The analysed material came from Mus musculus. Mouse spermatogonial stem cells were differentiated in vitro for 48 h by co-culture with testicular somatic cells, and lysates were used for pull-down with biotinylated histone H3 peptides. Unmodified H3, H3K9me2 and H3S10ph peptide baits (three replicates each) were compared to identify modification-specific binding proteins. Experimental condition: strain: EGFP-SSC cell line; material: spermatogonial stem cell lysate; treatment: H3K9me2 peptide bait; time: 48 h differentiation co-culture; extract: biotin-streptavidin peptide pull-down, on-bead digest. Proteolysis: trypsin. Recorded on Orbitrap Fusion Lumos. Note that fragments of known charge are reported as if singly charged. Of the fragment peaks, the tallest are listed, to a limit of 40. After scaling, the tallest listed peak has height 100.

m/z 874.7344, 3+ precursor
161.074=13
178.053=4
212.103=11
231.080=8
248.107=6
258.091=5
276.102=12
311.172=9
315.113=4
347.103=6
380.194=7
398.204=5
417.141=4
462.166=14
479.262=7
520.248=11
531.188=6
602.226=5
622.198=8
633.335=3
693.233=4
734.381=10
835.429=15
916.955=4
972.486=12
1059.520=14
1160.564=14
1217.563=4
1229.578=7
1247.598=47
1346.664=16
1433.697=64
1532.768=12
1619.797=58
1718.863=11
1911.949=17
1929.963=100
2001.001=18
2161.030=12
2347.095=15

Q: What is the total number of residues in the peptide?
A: Length: 26 residues.

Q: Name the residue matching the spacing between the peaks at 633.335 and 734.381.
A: The gap equals 101.046 and corresponds to threonine (T), which has a residue mass of 101.048.

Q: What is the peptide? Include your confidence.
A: [+57.0215]-MSGEC[+57.0215]APNVSVSVSTSHTTISGGGSR
Estimated probability: 90%
Competing matches: n/a

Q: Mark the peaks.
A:
ion	m/z
y(6)+	520.248
y(7)+	633.335
y(8)+	734.381
y(9)+	835.429
y(10)+	972.486
y(11)+	1059.520
y(12)+	1160.564
y(13)+	1247.598
y(14)+	1346.664
y(15)+	1433.697
y(16)+	1532.768
y(17)+	1619.797
y(18)+	1718.863
y(19)++	916.955
y(20)+	1929.963
y(21)+	2001.001
y(22)+	2161.030
y(24)+	2347.095
y(25)++	1217.563
b(2)+	276.102
b(4)+	462.166
b(5)+	622.198
b(6)+	693.233
y(13)-H2O+	1229.578
y(20)-H2O+	1911.949
b(2)-H2O+	258.091
b(3)-H2O+	315.113
a(1)+	161.074
a(2)+	248.107
PN internal	212.103
PNV internal	311.172
GEC[+57.0215] internal	347.103
PNVS internal	398.204

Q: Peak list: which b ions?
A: b2, b4, b5 and b6.

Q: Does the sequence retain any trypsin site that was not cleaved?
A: None were missed.

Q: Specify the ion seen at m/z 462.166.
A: m/z 462.166 is identified as b(4)+, representing the first 4 residues (MSGE), charge 1+.

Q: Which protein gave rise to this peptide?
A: Keratin, type II cytoskeletal 1 (KRT1, P04264, Homo sapiens), residues 493 to 518.